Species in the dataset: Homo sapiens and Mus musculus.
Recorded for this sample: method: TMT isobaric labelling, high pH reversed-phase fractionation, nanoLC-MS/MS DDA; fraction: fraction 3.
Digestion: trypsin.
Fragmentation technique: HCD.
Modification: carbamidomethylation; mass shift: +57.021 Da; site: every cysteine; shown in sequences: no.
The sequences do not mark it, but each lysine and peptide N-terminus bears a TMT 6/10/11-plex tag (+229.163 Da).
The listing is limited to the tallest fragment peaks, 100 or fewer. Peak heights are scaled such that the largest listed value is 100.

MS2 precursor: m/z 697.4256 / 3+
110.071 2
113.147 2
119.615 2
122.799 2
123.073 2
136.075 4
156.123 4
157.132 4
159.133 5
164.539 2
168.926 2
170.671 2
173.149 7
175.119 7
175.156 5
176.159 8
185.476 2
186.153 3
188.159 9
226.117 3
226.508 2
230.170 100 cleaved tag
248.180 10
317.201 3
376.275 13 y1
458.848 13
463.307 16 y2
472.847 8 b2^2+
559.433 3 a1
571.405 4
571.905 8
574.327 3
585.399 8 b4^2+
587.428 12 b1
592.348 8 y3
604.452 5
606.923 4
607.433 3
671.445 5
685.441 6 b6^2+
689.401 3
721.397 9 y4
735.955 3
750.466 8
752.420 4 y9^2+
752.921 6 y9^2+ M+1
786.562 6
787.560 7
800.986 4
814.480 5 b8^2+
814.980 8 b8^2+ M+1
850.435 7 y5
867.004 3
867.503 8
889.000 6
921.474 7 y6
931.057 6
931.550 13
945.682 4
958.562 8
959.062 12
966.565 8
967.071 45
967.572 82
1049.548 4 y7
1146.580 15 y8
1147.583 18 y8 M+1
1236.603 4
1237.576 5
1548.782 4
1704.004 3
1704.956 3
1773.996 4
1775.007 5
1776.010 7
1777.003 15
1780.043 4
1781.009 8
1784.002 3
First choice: KKPQAEEESK, 0.99
Theoretical neutral mass: 2089.2554 Da
Matched intensity: 37%
Cleavages seen: 9 of 9
From protein: Biorientation of chromosomes in cell division protein 1-like 1 (Bod1l, E9Q6J5)
Organism: Mus musculus
Neutral mass: 2089.255 Da